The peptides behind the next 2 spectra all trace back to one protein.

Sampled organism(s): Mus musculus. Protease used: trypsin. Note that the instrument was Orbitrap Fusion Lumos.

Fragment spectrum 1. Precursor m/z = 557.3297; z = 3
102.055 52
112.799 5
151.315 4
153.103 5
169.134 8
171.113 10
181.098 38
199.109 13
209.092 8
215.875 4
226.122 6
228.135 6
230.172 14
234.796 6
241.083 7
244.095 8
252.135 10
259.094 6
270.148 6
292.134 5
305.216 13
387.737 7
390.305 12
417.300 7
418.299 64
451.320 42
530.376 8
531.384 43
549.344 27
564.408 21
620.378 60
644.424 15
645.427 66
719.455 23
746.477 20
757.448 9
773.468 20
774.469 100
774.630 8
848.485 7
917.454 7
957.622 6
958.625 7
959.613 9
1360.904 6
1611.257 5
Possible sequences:
1. (+304.21)-LMAVEEELK(+304.21) (prob. 99%)
Annotated peaks:
* 102.055 = Imm-E
* 305.216 = tag ion
* 390.305 = a1
* 418.299 = b1
* 451.320 = y1
* 549.344 = b2
* 564.408 = y2
* 620.378 = b3
* 719.455 = b4
* 848.485 = b5

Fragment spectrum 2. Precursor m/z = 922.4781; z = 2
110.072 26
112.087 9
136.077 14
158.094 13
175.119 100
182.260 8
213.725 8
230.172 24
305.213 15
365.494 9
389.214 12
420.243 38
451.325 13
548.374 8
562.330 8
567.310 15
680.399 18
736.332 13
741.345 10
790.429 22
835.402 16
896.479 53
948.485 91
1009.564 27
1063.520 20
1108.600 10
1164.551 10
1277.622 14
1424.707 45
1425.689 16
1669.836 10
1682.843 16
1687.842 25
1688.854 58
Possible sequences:
1. (+304.21)-DFLTDLVMSEVDR (prob. 99%)
Annotated peaks:
* 112.087 = Imm-R-17
* 158.094 = y1-17
* 175.119 = y1
* 305.213 = tag ion
* 389.214 = y3
* 420.243 = b1
* 567.310 = b2
* 680.399 = b3
* 736.332 = y6
* 835.402 = y7
* 896.479 = b5
* 948.485 = y8
* 1009.564 = b6
* 1063.520 = y9
* 1108.600 = b7
* 1164.551 = y10
* 1277.622 = y11
* 1424.707 = y12
* 1669.836 = b12

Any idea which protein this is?
RAS protein activator like 2 (Rasal2, E9PW37).

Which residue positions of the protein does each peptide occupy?
DFLTDLVMSEVDR (494-506), LMAVEEELK (1204-1212).

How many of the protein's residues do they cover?
The peptides include 22 of the 1286 residues of the protein (2%).